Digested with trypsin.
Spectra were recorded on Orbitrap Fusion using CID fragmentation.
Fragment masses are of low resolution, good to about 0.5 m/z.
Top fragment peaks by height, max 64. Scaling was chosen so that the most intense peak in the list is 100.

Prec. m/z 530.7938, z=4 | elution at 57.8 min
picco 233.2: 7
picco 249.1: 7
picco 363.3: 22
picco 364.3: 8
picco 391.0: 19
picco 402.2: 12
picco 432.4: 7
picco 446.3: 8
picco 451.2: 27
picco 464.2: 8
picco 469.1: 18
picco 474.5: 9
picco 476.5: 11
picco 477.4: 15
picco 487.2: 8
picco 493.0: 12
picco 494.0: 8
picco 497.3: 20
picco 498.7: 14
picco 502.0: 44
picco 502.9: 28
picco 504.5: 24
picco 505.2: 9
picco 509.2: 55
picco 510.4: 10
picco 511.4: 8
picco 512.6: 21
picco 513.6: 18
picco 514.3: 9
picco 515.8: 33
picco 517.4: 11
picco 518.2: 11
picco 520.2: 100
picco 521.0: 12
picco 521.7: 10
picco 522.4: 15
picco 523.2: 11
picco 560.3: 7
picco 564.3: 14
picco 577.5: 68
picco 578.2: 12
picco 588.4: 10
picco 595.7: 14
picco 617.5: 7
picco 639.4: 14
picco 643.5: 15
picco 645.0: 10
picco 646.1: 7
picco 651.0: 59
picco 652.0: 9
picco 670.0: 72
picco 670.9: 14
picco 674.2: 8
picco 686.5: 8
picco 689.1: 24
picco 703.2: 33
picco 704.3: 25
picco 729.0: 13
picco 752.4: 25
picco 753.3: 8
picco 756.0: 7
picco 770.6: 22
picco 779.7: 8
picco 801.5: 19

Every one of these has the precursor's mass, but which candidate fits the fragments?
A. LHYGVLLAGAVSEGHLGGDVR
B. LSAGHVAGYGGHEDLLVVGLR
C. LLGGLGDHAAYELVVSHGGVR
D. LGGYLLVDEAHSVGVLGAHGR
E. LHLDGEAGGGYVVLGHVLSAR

The answer is D, LGGYLLVDEAHSVGVLGAHGR.

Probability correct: 99%
Peak identities: 497.3 y5 | 249.1 y5++ | 703.2 y14++ | 752.4 y15++ | 502.0 y15+++ | 577.5 y17+++ | 651.0 y19+++ | 670.0 y20+++ | 617.5 b6 | 756.0 b15++